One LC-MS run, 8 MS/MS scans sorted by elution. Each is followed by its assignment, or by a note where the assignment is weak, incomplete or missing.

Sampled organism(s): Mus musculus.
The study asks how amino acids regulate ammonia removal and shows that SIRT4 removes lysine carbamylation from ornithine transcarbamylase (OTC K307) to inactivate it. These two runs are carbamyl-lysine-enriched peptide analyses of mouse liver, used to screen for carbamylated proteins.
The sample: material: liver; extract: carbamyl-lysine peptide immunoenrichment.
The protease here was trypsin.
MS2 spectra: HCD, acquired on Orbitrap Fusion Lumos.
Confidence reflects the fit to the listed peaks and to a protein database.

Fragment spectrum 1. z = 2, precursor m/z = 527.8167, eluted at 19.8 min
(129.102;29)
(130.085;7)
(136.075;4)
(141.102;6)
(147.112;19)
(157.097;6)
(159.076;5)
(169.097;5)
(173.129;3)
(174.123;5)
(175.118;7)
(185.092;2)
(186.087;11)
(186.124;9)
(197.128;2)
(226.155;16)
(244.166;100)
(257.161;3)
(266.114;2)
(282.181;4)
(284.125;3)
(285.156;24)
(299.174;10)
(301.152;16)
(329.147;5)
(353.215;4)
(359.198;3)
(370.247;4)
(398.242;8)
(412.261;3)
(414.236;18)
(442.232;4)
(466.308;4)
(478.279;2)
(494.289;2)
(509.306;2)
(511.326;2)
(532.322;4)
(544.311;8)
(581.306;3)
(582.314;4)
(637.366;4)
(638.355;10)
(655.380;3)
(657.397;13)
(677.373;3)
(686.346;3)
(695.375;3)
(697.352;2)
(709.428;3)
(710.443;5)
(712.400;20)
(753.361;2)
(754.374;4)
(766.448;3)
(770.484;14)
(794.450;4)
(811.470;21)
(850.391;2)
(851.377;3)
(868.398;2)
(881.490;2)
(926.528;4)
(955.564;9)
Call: VGQLLK[+57.0215]DPK (prob. 0.75)
What each peak is:
mz,ion
147.112,y_1+
244.166,y_2+
359.198,y_3+
544.311,y_4+
657.397,y_5+
770.484,y_6+
955.564,y_8+
478.279,y_8++
157.097,b_2+
285.156,b_3+
398.242,b_4+
511.326,b_5+
811.470,b_7+
130.085,y_1-NH3+
226.155,y_2-H2O+
794.450,b_7-NH3+
129.102,a_2+
257.161,a_3+
370.247,a_4+
186.087,GQ internal
299.174,GQL internal
301.152,K[+57.0215]D internal
414.236,LK[+57.0215]D internal

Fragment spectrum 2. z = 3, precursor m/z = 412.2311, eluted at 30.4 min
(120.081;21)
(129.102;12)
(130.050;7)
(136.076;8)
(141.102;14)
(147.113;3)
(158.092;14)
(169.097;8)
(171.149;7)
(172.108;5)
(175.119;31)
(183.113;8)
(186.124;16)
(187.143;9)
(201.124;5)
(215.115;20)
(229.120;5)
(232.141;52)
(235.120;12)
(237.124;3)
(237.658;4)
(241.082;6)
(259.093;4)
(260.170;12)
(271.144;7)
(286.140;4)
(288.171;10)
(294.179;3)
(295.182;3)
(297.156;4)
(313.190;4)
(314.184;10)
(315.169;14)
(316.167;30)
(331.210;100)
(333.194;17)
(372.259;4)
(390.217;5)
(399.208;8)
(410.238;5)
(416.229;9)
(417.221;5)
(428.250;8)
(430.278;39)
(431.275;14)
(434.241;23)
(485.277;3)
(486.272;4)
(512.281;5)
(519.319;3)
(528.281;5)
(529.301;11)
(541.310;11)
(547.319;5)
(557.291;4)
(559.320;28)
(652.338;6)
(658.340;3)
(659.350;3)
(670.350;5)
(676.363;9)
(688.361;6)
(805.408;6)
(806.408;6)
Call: FK[+57.0215]TIEEVVGR (prob. 0.50); else [+57.0215]-FKTIEEVVGR (prob. 0.25)
These differ only in where the modification sits.
What each peak is under the best match:
mz,ion
175.119,y_1+
232.141,y_2+
331.210,y_3+
430.278,y_4+
559.320,y_5+
688.361,y_6+
333.194,b_2+
434.241,b_3+
547.319,b_4+
676.363,b_5+
805.408,b_6+
158.092,y_1-NH3+
215.115,y_2-NH3+
314.184,y_3-NH3+
541.310,y_5-H2O+
670.350,y_6-H2O+
316.167,b_2-NH3+
416.229,b_3-H2O+
659.350,b_5-NH3+
201.124,EV-CO internal
229.120,EV internal
241.082,EE-H2O internal
259.093,EE internal
529.301,K[+57.0215]TIE internal
120.081,immonium F

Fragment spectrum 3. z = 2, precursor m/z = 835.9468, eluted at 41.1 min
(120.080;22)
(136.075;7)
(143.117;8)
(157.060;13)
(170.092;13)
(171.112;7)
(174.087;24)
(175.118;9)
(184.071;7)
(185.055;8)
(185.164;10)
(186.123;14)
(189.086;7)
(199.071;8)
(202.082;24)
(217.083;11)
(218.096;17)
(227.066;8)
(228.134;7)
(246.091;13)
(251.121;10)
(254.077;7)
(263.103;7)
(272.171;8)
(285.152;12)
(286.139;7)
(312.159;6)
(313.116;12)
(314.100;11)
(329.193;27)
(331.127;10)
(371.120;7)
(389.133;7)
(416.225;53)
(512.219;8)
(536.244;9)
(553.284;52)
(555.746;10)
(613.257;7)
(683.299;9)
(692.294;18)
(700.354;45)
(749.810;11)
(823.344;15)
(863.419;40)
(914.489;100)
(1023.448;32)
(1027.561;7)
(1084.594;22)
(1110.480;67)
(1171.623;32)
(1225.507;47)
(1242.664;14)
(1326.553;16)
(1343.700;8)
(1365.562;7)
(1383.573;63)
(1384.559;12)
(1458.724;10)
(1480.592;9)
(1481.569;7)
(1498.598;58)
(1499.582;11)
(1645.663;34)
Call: VLDTASGLPAQGLC[+57.0215]LR (prob. 0.99)
What each peak is:
mz,ion
175.118,y_1+
914.489,y_8+
1027.561,y_9+
1084.594,y_10+
1171.623,y_11+
1242.664,y_12+
1343.700,y_13+
1458.724,y_14+
185.164,a_2+

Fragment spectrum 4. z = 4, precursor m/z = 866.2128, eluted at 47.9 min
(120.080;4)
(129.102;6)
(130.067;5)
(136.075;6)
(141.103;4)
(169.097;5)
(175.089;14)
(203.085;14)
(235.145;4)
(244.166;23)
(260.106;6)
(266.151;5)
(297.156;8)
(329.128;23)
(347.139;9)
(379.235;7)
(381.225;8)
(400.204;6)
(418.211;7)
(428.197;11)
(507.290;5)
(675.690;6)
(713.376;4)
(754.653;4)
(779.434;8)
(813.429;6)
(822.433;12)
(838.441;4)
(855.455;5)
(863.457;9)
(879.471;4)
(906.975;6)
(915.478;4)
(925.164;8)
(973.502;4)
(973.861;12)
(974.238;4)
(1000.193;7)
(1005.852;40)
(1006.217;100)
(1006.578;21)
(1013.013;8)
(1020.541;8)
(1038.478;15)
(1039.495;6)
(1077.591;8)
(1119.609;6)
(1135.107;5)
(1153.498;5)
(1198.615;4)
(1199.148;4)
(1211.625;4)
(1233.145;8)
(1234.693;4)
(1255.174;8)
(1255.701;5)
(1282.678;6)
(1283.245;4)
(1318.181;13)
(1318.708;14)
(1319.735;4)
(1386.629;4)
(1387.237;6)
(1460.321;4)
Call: MAGSVPPALQLQDLTALEERHPDLVVEVAHPK at M+1 (prob. 0.90)
What each peak is:
mz,ion
244.166,y_2+
381.225,y_3+
779.434,y_7+
813.429,y_14++
1020.541,y_18++
1198.615,y_21++
1255.174,y_22++
203.085,b_2+
260.106,b_3+
347.139,b_4+
129.102,y_1-H2O+
329.128,b_4-H2O+
428.197,b_5-H2O+
175.089,a_2+
266.151,PPA internal
379.235,PPAL internal
507.290,PPALQ internal

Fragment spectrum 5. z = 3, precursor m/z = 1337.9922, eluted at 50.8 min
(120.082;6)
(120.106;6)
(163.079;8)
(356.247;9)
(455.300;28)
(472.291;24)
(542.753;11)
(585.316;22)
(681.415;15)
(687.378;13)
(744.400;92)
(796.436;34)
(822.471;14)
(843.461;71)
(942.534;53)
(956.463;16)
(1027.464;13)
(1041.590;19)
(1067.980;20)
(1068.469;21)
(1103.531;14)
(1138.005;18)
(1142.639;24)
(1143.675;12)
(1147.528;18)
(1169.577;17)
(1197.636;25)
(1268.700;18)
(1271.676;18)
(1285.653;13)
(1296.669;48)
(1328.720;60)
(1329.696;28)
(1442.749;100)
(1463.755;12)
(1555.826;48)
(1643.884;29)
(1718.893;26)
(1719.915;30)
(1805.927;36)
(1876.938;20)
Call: RLGKPEDC[+57.0215]AGIVSFLC[+57.0215]SEDASYINGETVVVGGGTPSRL at M+1 (prob. 0.98)
What each peak is:
mz,ion
472.291,y_4+
687.378,y_7+
744.400,y_8+
843.461,y_9+
942.534,y_10+
1041.590,y_11+
1142.639,y_12+
1271.676,y_13+
1328.720,y_14+
1442.749,y_15+
1555.826,y_16+
1718.893,y_17+
1805.927,y_18+
455.300,b_4+
681.415,b_6+
796.436,b_7+
956.463,b_8+
1296.669,b_12+
1643.884,b_15+
1067.980,b_19++
1103.531,b_20++
1138.005,b_21-H2O++
120.082,immonium F

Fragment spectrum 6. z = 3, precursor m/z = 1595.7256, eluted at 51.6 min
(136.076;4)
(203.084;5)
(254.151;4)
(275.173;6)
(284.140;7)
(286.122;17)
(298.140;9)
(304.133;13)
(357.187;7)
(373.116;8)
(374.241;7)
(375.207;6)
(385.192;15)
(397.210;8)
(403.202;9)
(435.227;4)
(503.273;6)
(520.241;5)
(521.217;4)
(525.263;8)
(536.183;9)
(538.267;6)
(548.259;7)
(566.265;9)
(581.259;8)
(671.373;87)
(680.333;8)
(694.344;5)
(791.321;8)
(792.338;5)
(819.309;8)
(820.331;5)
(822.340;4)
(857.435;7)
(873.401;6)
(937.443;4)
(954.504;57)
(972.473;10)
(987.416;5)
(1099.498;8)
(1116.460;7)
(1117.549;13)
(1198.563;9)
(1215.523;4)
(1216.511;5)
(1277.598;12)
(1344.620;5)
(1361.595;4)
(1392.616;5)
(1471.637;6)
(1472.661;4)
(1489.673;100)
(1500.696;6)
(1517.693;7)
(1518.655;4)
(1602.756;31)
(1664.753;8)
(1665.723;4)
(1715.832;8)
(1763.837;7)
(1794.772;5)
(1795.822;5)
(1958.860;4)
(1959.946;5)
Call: MATVYPEPQNKEEFVSSQMYSTN[+0.9840]YDQILPDC[+57.0215]YPWPAEVQK at M+1 (prob. 0.30); else MATVYPEPQNKEEFVSSQ[+0.9840]MYSTNYDQILPDC[+57.0215]YPWPAEVQK at M+1 (prob. 0.25); else MATVYPEPQNKEEFVSSQMYSTNYDQILPDC[+57.0215]YPWPAEVQK at M+2 (prob. 0.20); else MATVYPEPQNKEEFVSSQMYSTNYDQ[+0.9840]ILPDC[+57.0215]YPWPAEVQK at M+1 (prob. 0.10)
Either deamidation, or the instrument picked a heavier isotope.
What each peak is under the best match:
mz,ion
275.173,y_2+
374.241,y_3+
503.273,y_4+
671.373,y_6+
857.435,y_7+
954.504,y_8+
1117.549,y_9+
1277.598,y_10+
1392.616,y_11+
1489.673,y_12+
1602.756,y_13+
1715.832,y_14+
203.084,b_2+
304.133,b_3+
403.202,b_4+
566.265,b_5+
1517.693,b_13+
1664.753,b_14+
1763.837,b_15+
1472.661,y_12-NH3+
286.122,b_3-H2O+
385.192,b_4-H2O+
548.259,b_5-H2O+
1500.696,b_13-NH3+
873.401,b_15-H2O++
1215.523,b_21-NH3++
375.207,a_4+
538.267,a_5+
284.140,PW internal
298.140,PAE internal
373.116,PDC[+57.0215] internal
397.210,PAEV internal
435.227,ATVY internal
520.241,YDQI internal
525.263,PAEVQ internal
536.183,PDC[+57.0215]Y internal
819.309,PDC[+57.0215]YPW internal
136.076,immonium Y

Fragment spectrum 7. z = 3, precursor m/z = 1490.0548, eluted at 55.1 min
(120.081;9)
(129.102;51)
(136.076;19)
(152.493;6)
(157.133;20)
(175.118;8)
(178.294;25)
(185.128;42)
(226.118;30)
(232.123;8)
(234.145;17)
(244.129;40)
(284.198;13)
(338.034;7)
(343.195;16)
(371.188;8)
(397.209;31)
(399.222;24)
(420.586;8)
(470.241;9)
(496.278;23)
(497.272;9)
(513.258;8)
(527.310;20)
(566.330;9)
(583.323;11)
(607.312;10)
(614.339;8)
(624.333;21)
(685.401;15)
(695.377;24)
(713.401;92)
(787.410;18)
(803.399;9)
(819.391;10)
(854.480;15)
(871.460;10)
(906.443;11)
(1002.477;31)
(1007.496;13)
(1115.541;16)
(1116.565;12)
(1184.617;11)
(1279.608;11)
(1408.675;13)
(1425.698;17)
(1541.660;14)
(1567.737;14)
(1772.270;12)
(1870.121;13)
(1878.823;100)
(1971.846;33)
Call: ALVDKWPDFNTVVVRPQEQEMTDDLDFYINTYQVYSK at M+1 (prob. 0.70); else ALVDKWPDFN[+0.9840]TVVVRPQEQEMTDDLDFYINTYQVYSK (prob. 0.15)
Either deamidation, or the instrument picked a heavier isotope.
What each peak is under the best match:
mz,ion
234.145,y_2+
397.209,y_3+
496.278,y_4+
624.333,y_5+
787.410,y_6+
1002.477,y_8+
1425.698,y_11+
185.128,b_2+
284.198,b_3+
399.222,b_4+
527.310,b_5+
713.401,b_6+
129.102,y_1-H2O+
607.312,y_5-NH3+
1408.675,y_11-NH3+
695.377,b_6-H2O+
157.133,a_2+
685.401,a_6+
226.118,PQ internal
244.129,DK internal
343.195,VDK internal
120.081,immonium F
136.076,immonium Y

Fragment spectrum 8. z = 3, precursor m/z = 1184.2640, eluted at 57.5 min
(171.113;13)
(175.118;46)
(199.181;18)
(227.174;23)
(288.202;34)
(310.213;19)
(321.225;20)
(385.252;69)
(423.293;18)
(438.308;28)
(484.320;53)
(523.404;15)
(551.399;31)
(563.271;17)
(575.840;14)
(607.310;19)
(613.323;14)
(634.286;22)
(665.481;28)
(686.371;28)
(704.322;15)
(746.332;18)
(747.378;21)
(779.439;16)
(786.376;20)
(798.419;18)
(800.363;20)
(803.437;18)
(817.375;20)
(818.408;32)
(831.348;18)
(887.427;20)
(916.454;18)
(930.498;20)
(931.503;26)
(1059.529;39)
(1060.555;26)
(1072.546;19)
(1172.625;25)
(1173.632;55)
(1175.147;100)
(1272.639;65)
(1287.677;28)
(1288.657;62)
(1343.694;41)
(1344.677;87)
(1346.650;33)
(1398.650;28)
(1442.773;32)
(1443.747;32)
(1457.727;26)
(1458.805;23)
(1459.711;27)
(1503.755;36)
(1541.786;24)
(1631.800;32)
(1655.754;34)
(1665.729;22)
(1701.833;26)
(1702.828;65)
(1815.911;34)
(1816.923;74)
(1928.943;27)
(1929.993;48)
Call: GLMSEIAAFPVPTIAAMDGFALGGGLELALAC[+57.0215]DLR at M+3 (prob. 0.90)
What each peak is:
mz,ion
175.118,y_1+
288.202,y_2+
563.271,y_4+
634.286,y_5+
747.378,y_6+
818.408,y_7+
931.503,y_8+
1060.555,y_9+
1173.632,y_10+
1287.677,y_12+
1344.677,y_13+
171.113,b_2+
1815.911,b_18+
607.310,y_11-NH3++
1816.923,b_18+ M+1